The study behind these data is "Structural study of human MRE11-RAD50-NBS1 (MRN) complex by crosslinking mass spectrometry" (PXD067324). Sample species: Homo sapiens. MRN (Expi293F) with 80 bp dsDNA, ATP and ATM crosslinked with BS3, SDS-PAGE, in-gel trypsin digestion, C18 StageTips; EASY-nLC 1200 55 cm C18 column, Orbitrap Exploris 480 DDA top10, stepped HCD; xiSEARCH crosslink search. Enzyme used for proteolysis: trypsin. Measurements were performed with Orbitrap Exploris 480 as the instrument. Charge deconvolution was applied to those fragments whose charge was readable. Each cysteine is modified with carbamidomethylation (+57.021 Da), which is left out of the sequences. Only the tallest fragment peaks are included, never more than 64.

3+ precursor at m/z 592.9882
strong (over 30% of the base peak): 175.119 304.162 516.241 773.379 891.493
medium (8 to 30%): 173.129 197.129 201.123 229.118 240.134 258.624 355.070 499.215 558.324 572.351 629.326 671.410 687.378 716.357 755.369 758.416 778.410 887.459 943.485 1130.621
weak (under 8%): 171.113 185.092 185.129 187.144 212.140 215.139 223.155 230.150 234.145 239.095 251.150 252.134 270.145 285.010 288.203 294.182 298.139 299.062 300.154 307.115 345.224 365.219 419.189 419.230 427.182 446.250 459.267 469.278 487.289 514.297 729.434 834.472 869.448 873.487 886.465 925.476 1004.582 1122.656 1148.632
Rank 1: GSTKIALYGLGSIPDER
How sure: firm, 99%
Chemical formula: C78H129N21O26 | Calculated monoisotopic mass: 1775.9418 Da | Precursor error: +0.6 ppm | Bond coverage: 12 of 16
Peaks accounted for: 171.113 internal GL, 173.129 internal SI-CO, 175.119 y1, 185.129 internal IA, 201.123 internal SI, 212.140 internal TK-H2O, 230.150 internal TK, 258.624 y4++, 304.162 y2, 419.189 y3, 446.250 b9++, 469.278 b5-H2O, 487.289 b5, 499.215 y4-NH3, 516.241 y4, 558.324 b6, 629.326 y5, 671.410 b7, 716.357 y6, 755.369 y7-H2O, 773.379 y7, 834.472 b8, 873.487 b9-H2O, 886.465 y8, 891.493 b9, 925.476 y9-H2O, 943.485 y9, 1004.582 b10, 1130.621 b12-H2O, 1148.632 b12